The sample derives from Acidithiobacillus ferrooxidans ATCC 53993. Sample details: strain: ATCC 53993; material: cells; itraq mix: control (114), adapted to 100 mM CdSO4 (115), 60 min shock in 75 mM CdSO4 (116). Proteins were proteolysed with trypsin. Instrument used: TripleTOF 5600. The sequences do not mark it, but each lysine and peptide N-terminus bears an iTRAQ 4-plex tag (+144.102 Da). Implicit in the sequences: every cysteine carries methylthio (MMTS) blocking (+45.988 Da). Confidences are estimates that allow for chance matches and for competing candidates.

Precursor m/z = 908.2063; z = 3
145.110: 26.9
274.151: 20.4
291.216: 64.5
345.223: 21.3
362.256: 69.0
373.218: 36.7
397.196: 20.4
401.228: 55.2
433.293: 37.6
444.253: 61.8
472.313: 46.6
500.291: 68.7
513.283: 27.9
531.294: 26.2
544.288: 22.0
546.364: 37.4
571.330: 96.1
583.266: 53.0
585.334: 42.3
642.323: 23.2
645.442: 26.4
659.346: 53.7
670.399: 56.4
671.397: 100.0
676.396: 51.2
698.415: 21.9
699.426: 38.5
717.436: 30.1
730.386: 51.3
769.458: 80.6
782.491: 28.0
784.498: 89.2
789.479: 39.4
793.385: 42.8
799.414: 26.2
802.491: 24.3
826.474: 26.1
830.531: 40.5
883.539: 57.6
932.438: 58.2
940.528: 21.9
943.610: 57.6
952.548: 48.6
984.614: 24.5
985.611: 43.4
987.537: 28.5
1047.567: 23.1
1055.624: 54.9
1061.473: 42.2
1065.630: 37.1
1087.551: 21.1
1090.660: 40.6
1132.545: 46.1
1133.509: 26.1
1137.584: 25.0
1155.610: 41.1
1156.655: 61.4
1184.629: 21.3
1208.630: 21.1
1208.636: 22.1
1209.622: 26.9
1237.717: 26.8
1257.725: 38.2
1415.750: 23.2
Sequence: KVNSLIFPGLQGGPLMHVIAAK (prob. 90%)
Chemical formula: C118[13C]9H212N31[15N]3O29S | Monoisotopic mass: 2721.6093 Da | Precursor mass error: -4.5 ppm | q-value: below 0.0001 | Source protein: Serine hydroxymethyltransferase (glyA, B5ELV3) | Residues: 249-270 | Organism: Acidithiobacillus ferrooxidans
Fragment ions:
  362.256 y2
  291.216 y1
  943.610 b6
  472.313 b6^2
  830.531 b5
  699.426 b4-18
  433.293 y3
  546.364 y4
  717.436 b4
  782.491 y6
  145.110 cleaved tag
  1237.717 y11
  645.442 y5
  345.223 y2-17